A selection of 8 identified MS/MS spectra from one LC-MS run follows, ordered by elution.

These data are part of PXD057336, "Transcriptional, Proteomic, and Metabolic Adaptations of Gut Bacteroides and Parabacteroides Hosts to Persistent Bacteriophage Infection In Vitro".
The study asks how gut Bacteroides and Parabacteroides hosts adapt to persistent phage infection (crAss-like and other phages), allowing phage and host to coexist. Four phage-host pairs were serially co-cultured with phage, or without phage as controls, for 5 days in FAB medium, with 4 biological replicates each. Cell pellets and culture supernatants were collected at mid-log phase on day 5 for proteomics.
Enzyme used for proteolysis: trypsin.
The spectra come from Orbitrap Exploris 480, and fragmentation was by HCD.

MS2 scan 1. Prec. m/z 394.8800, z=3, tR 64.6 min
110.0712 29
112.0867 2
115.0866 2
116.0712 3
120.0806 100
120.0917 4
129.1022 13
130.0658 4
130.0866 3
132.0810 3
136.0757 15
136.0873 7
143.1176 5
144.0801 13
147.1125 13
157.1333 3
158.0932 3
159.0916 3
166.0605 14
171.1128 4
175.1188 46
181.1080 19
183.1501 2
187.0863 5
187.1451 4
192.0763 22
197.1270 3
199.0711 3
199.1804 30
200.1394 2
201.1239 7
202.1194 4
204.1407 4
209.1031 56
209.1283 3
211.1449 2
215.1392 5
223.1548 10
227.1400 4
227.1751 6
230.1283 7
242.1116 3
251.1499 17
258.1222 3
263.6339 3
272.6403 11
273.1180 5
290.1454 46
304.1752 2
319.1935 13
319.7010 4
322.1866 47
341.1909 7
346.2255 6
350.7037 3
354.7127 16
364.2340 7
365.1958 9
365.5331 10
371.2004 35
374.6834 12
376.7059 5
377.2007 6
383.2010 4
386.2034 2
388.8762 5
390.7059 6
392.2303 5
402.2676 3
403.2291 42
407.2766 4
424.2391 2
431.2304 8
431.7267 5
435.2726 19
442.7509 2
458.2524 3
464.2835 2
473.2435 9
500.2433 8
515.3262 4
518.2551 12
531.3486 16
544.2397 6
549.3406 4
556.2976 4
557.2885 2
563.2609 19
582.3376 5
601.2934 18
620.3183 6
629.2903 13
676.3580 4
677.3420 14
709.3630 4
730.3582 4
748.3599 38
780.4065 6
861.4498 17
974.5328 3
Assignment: AHLLFT[Dehydrated]DLDR
Certainty: probable, 90%
Peak labels: immonium H = 110.0712, immonium R-17 = 112.0867, immonium F = 120.0806, y1-17 = 158.0932, y1 = 175.1188, a2 = 181.1080, T[Dehydrated]D internal = 199.0711, LL-28 internal = 199.1804, y3(2+) = 202.1194, b2 = 209.1031, HL-28 internal = 223.1548, LL internal = 227.1751, HL internal = 251.1499, y2-17 = 273.1180, y2 = 290.1454, b3-18 = 304.1752, b3 = 322.1866, HLL internal = 364.2340, y9(3+) = 371.2004, y6(2+) = 374.6834, y3-17 = 386.2034, parent-18(3+) = 388.8762, b7(2+) = 390.7059, y3 = 403.2291, a4 = 407.2766, y7(2+) = 431.2304, b4 = 435.2726, y4-18 = 500.2433, y4 = 518.2551, y9(2+) = 556.2976, b5 = 582.3376, y5 = 601.2934, y6-18 = 730.3582, y6 = 748.3599, b7 = 780.4065, y7 = 861.4498, y8 = 974.5328

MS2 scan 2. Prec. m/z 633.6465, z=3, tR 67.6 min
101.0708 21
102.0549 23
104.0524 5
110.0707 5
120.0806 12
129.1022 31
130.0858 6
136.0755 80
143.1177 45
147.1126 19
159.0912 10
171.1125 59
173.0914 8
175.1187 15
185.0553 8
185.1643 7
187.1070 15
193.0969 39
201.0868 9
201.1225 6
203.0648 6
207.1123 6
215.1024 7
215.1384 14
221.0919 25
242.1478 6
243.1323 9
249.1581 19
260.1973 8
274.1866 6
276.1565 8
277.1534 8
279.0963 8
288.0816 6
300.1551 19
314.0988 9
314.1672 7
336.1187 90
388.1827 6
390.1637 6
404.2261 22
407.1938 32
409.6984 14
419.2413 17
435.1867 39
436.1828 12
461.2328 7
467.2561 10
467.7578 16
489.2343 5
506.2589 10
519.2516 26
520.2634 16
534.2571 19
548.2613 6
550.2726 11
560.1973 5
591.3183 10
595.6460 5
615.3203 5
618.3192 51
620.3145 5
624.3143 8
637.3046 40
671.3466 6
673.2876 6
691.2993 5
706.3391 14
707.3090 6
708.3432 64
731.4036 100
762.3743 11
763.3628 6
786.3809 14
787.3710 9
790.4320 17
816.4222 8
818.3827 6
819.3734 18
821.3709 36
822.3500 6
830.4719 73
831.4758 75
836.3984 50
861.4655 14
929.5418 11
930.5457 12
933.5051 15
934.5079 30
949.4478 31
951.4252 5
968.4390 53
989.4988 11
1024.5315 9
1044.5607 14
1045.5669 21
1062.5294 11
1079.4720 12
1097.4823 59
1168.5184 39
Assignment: IKQDWDYLQASNNFR isolated at M+1
Certainty: secure, 99%
Peak labels: immonium Q = 101.0708, immonium F = 120.0806, immonium Y = 136.0755, immonium W = 159.0912, y1 = 175.1187, y7-18(2+) = 409.6984, b4-18 = 467.2561, y9-17(2+) = 548.2613, y4 = 550.2726, y5 = 637.3046, b5 = 671.3466, y6 = 708.3432, b6 = 786.3809, y7-18 = 818.3827, y7-17 = 819.3734, y7 = 836.3984, b7 = 949.4478, b8 = 1062.5294

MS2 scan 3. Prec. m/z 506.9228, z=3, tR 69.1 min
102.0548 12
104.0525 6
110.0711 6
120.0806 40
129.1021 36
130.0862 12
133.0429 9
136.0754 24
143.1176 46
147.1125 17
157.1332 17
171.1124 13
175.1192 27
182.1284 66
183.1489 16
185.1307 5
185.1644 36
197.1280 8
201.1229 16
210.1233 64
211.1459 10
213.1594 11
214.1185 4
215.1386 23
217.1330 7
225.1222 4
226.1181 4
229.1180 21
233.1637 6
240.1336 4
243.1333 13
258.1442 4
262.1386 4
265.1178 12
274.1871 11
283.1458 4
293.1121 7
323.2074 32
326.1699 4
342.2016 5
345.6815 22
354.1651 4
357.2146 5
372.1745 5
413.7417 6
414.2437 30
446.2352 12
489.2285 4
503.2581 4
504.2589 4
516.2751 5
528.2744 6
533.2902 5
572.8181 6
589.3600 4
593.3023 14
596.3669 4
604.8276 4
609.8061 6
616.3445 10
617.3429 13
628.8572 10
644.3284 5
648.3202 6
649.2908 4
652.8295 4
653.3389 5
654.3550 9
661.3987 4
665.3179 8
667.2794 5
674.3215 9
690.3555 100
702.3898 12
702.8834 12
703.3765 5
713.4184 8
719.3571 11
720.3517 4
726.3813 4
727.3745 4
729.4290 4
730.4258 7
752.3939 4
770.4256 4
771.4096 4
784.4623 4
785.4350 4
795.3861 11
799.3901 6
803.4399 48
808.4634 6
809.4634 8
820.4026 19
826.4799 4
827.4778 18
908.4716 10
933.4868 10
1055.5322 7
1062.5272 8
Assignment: AVEYFLKEEFDK isolated at M+1
Certainty: probable, 90%
Peak labels: immonium E = 102.0548, immonium F = 120.0806, y1-18 = 129.1021, y1-17 = 130.0862, immonium Y = 136.0754, a2 = 143.1176, y1 = 147.1125, b2 = 171.1124, y2 = 262.1386, y8(2+) = 528.2744, y9(2+) = 609.8061, y10-18(2+) = 665.3179, y10(2+) = 674.3215, y6 = 795.3861, y7 = 908.4716, y8 = 1055.5322

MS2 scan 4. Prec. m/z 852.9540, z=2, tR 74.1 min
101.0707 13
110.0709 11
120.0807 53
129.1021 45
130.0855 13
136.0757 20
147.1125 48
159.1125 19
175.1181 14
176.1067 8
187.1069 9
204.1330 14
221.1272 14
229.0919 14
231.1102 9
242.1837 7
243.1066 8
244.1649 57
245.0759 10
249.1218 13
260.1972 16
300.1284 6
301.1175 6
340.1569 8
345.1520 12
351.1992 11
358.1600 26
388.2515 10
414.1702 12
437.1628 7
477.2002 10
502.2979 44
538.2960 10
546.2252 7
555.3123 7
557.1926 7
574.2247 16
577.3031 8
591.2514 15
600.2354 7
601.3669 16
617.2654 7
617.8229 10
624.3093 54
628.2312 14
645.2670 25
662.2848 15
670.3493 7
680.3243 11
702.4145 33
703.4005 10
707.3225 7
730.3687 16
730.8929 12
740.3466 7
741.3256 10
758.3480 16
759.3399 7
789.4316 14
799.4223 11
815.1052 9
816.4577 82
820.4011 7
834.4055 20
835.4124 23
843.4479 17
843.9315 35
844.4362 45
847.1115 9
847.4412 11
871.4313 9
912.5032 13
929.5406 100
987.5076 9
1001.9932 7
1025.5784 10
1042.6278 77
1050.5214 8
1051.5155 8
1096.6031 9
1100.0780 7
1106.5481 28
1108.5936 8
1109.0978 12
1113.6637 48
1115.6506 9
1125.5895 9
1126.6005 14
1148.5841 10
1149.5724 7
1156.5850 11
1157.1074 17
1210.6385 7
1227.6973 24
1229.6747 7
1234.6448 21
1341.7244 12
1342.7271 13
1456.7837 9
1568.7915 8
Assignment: FTNNNALLNTVNQIK isolated at M+1
Certainty: secure, 98%
Peak labels: immonium Q = 101.0707, immonium F = 120.0807, y1-18 = 129.1021, y1-17 = 130.0855, y1 = 147.1125, a2 = 221.1272, NN internal = 229.0919, b2-18 = 231.1102, y2-18 = 242.1837, NQ internal = 243.1066, b2 = 249.1218, y2 = 260.1972, NNA internal = 300.1284, b3-18 = 345.1520, y3 = 388.2515, NNNA internal = 414.1702, y4 = 502.2979, b5-17 = 574.2247, b5 = 591.2514, y5 = 601.3669, b6-17 = 645.2670, b6 = 662.2848, y6 = 702.4145, b7-17 = 758.3480, y7-17 = 799.4223, y7 = 816.4577, parent-18(2+) = 843.4479, parent-17(2+) = 843.9315, parent-17(2+) M+1 = 844.4362, b8-17 = 871.4313, y8-17 = 912.5032, y8 = 929.5406, y9 = 1042.6278, y10 = 1113.6637, y11 = 1227.6973

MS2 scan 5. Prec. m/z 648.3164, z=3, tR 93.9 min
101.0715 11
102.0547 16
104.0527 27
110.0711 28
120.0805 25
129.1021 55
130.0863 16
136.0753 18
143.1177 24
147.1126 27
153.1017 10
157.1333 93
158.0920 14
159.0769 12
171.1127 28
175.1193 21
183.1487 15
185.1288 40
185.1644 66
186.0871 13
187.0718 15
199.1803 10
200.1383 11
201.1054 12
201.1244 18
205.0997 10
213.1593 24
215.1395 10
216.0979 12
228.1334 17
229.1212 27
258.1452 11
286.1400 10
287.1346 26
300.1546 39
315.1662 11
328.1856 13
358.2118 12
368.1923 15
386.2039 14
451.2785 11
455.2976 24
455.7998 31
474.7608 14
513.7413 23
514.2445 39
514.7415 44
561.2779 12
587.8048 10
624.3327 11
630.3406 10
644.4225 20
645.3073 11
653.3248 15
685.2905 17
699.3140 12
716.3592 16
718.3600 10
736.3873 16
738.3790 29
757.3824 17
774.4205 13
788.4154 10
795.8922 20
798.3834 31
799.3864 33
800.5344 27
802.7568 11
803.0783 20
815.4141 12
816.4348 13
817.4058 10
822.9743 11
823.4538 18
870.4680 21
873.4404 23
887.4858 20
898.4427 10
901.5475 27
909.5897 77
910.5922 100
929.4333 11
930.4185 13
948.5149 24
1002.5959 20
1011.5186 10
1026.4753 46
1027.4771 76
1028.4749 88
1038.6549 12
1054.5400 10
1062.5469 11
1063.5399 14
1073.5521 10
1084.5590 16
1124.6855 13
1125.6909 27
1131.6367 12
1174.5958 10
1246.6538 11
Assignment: NATVQMAVVPMLC[Carbamidomethyl]GSSFK isolated at M+3
Certainty: probable, 85%
Peak labels: immonium Q = 101.0715, immonium M = 104.0527, immonium F = 120.0805, y1-18 = 129.1021, y1-17 = 130.0863, y1 = 147.1126, a2 = 158.0920, b2 = 186.0871, b3 = 287.1346, a4 = 358.2118, b4-18 = 368.1923, b4 = 386.2039, y9(2+) = 513.7413, y9(2+) M+1 = 514.2445, y9(2+) M+2 = 514.7415, b6 = 645.3073, y6 = 685.2905, b7-17 = 699.3140, y7 = 798.3834, y7 M+1 = 799.3864, b8 = 815.4141, y8 = 929.4333, b10 = 1011.5186, y9 = 1026.4753, y9 M+1 = 1027.4771, y9 M+2 = 1028.4749

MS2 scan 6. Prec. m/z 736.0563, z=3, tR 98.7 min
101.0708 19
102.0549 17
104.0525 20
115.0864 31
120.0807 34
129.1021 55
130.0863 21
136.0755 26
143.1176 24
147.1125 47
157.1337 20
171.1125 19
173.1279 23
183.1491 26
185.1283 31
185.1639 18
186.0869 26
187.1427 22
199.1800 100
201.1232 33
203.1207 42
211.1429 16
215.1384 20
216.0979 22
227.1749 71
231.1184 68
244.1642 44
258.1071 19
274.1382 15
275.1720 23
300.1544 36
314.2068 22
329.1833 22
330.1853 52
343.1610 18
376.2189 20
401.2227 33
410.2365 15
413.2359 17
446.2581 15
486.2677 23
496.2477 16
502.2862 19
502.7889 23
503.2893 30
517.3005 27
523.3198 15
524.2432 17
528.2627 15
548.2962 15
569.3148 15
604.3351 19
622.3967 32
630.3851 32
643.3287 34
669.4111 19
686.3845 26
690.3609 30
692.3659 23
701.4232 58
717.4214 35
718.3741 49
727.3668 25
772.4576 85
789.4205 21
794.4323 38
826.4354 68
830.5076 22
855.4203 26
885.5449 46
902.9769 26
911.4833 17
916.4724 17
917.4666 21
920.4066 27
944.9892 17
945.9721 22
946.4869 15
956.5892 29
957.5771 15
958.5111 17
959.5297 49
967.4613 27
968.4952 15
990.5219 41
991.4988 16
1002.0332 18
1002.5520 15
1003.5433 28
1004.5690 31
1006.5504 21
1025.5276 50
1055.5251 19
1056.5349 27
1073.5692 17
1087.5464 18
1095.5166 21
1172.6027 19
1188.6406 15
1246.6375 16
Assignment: VMVAPASGYTSGQALAAIAEVAK isolated at M+1
Certainty: probable, 85%
Competing matches: VMVAPASGYTSGQALAALAEVAK isolated at M+1 [outside chance, 10%]
Peak labels, taking the likeliest candidate: immonium Q = 101.0708, immonium E = 102.0549, immonium M = 104.0525, y1-18 = 129.1021, y1-17 = 130.0863, immonium Y = 136.0755, y1 = 147.1125, y2-17 = 201.1232, a2 = 203.1207, ASG internal = 216.0979, b2 = 231.1184, AEV internal = 300.1544, b3 = 330.1853, b4 = 401.2227, y4 = 446.2581, y5 = 517.3005, b6 = 569.3148, y6 = 630.3851, y7 = 701.4232, y8 = 772.4576, y9 = 885.5449, y19(2+) = 902.9769, y10 = 956.5892

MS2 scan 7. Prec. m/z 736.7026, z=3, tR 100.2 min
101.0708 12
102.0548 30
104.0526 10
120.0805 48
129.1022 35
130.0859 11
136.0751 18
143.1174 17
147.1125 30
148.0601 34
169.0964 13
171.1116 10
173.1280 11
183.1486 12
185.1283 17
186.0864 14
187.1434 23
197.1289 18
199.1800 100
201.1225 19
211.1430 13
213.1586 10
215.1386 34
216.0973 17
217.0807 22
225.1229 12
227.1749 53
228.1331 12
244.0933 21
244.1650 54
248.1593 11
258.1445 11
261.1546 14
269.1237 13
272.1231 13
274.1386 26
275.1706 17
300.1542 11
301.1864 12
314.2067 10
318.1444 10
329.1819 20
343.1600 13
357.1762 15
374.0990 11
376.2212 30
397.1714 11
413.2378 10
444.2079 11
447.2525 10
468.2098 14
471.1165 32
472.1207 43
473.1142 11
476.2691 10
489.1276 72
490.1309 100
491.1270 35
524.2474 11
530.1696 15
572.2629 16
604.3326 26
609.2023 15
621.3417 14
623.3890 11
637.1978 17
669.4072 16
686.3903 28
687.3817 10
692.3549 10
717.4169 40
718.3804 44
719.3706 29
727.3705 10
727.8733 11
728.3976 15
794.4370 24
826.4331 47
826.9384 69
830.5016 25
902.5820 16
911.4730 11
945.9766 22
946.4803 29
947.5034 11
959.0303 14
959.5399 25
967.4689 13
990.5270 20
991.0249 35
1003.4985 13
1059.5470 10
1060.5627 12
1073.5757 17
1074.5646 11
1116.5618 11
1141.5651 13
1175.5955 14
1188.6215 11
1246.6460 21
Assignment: TLAM[Oxidation]QTATDNANELIQDLTK isolated at M+1
Certainty: probable, 85%
Peak labels: immonium Q = 101.0708, immonium E = 102.0548, immonium M = 104.0526, y1-18 = 129.1022, y1-17 = 130.0859, y1 = 147.1125, a2 = 187.1434, b2-18 = 197.1289, b2 = 215.1386, y2 = 248.1593, y4 = 476.2691, y5 = 604.3326, y6 = 717.4169, y7 = 830.5016, y8 = 959.5399, y9 = 1073.5757

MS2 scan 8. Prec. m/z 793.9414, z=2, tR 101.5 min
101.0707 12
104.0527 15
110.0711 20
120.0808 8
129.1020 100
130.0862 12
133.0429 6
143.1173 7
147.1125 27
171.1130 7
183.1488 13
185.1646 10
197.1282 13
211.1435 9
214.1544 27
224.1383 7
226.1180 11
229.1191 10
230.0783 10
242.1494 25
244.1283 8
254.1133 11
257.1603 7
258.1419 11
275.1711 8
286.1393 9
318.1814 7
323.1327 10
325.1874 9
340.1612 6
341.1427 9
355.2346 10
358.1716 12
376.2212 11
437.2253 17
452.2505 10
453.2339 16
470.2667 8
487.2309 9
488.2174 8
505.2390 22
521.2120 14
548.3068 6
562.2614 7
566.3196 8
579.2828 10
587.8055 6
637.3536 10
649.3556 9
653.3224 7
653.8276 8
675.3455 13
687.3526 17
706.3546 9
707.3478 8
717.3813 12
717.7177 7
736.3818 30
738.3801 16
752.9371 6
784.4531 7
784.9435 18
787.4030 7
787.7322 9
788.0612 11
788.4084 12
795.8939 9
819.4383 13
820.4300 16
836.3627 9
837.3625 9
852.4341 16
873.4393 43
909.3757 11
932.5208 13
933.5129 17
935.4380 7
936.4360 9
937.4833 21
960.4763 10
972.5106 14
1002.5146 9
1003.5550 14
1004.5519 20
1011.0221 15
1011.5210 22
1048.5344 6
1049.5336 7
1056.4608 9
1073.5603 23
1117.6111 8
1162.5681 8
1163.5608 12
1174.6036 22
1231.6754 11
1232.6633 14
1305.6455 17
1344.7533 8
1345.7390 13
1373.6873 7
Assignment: QLIDLALLQN[Deamidated]GM[Oxidation]LK
Certainty: probable, 90%
Peak labels: a1 = 101.0707, immonium M = 104.0527, y1-18 = 129.1020, y1-17 = 130.0862, y1 = 147.1125, a2 = 214.1544, b2-18 = 224.1383, b2 = 242.1494, b3 = 355.2346, b4-18 = 452.2505, b4-17 = 453.2339, b4 = 470.2667, y5-17 = 562.2614, b5-17 = 566.3196, y5 = 579.2828, b6-17 = 637.3536, y6 = 707.3478, parent-18(2+) = 784.9435, y7 = 820.4300, y8 = 933.5129, y9 = 1004.5519, y10 = 1117.6111, y11 = 1232.6633, y12 = 1345.7390